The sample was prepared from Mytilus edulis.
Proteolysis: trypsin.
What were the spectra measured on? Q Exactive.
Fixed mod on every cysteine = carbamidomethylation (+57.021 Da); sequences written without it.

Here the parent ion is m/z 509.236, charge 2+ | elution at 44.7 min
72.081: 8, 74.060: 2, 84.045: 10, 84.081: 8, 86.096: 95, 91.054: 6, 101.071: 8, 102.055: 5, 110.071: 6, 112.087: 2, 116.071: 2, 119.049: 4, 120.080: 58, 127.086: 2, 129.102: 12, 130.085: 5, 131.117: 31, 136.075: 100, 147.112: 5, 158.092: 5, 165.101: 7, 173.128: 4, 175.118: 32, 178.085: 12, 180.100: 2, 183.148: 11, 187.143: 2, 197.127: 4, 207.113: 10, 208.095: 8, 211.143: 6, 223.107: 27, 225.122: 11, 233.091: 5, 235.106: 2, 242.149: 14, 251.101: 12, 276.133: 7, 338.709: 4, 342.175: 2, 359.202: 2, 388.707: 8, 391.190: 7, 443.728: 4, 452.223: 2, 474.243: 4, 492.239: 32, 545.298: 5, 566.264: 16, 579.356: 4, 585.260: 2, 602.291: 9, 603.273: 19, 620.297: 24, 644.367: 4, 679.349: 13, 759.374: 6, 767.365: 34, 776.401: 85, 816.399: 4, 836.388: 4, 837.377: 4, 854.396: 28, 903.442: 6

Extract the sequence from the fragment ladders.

Precursor: m/z 509.236; charge: 2+; neutral mass: 1016.457 Da.

Starting from water plus a proton (19.018), the y series reads from the C-terminus:
y1 175.118: +156.100 = R
y3 391.190: +216.072 = a gap, perhaps D + T, or E + S
y4 492.239: +101.049 = T
y5 620.297: +128.058 = Q
y6 767.365: +147.068 = F
y7 854.396: +87.031 = S
MH+ minus the last y ion: 163.07 = Y

Partial sequence: YSFQT<gap 216.072>R.

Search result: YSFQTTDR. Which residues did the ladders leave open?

TD weighs 216.075, for the gap of 216.072.
Total: 1016.456 Da calculated, 1016.457 Da from the precursor.

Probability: 0.99
Peaks accounted for:
mz,ion
74.060,immonium T
84.045,immonium Q-NH3
101.071,immonium Q
112.087,immonium R-NH3
120.080,immonium F
136.075,immonium Y
158.092,y1-NH3
175.118,y1
207.113,internal SF-CO
223.107,a2
233.091,b2-H2O
235.106,internal SF
251.101,b2
276.133,internal FQ
391.190,y3
492.239,y4
602.291,y5-H2O
603.273,y5-NH3
620.297,y5
767.365,y6
836.388,y7-H2O
837.377,y7-NH3
854.396,y7
Likely interfering peptide: LQPLNNYR, 2+, precursor 509.28. Ions: b2 242.149, y3 452.223, y4 566.264, y5 679.349, y6 776.401